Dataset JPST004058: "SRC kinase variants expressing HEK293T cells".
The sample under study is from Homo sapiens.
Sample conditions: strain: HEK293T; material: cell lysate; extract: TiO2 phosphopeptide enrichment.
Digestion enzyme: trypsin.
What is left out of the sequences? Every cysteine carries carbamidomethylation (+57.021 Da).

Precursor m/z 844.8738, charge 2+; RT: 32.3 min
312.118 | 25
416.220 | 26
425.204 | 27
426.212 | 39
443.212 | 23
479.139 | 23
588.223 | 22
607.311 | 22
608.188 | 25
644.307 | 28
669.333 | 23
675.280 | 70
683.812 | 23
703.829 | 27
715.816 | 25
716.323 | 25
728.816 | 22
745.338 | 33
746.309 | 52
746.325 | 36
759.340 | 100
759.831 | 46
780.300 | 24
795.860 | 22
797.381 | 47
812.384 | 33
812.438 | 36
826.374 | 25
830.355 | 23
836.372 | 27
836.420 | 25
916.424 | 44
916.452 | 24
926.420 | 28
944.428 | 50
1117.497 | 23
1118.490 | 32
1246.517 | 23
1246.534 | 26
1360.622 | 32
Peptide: EAELENSGLALY(+79.97)DGK (fairly high, 90%)
Precursor mass error: -0.7 ppm
Share of listed intensity explained: 29%
Bond coverage: 6 of 14
Source protein: Zinc finger CCHC domain-containing protein 8 (ZCCHC8, Q6NZY4)
Residues: 325-339
Species: Homo sapiens
Explained peaks: {"y5": 675.280, "y6": 746.309, "y8": 916.424, "y10": 1117.497, "y11": 1246.534, "b4": 443.212, "b8": 830.355, "b3-H2O": 312.118, "b4-H2O": 425.204, "b9-NH3": 926.420, "p-NH3^2": 836.372}